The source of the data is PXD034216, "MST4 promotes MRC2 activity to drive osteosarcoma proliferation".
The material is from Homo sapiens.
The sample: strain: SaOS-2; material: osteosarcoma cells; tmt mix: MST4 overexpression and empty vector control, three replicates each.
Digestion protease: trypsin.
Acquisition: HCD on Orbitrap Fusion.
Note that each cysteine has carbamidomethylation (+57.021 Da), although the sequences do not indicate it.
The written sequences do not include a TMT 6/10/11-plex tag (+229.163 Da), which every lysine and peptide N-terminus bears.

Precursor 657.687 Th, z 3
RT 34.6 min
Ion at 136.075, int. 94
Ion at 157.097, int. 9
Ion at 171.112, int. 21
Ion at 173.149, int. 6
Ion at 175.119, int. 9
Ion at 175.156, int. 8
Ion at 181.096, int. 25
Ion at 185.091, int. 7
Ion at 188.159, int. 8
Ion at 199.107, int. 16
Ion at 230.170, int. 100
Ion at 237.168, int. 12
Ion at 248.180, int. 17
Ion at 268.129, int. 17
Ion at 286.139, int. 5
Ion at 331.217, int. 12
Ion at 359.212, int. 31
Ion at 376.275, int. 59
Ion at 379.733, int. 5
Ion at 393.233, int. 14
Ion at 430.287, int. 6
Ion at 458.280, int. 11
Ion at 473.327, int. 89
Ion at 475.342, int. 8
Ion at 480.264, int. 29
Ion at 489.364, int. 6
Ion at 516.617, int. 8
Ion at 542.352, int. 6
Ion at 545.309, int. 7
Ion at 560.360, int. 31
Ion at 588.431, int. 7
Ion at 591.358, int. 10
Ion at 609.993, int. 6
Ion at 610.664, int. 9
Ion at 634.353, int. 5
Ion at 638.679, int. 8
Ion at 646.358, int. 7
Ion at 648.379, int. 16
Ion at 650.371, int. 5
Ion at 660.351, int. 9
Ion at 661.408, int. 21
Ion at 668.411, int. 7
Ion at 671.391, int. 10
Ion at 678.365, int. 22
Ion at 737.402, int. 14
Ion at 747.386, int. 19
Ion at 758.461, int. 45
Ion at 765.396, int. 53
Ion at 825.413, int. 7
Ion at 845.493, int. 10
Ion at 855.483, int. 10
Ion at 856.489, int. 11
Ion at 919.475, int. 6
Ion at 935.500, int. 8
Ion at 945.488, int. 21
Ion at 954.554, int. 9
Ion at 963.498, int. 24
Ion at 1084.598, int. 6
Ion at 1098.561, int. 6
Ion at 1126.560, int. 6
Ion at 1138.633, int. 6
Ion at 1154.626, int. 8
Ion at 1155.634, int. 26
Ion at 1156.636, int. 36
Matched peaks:
  136.08 imm. Y
  157.10 internal-SP-CO
  171.11 internal-PT-CO
  181.10 internal-PT-H2O
  185.09 internal-SP
  199.11 internal-PT
  230.17 cleaved tag
  237.17 y(2)++
  268.13 internal-SPT-H2O
  286.14 internal-SPT
  376.28 y(1)
  379.73 y(5)++
  393.23 b(1)
  473.33 y(2)
  480.26 b(2)
  542.35 y(3)-H2O
  560.36 y(3)
  650.37 a(4)
  660.35 b(4)-H2O
  661.41 y(4)
  678.37 b(4)
  737.40 a(5)
  747.39 b(5)-H2O
  758.46 y(5)
  765.40 b(5)
  845.49 y(6)
  935.50 a(7)
  945.49 b(7)-H2O
  963.50 b(7)
  1098.56 a(8)
  1126.56 b(8)
Interpretation: YSPTSPTYSPTSPK (prob. 99%)
Monoisotopic mass: 1970.0403 Da
Intensity explained: 70%
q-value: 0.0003
Protein: DNA-directed RNA polymerase II subunit RPB1 (POLR2A, P24928)
Measured neutral mass: 1970.039 Da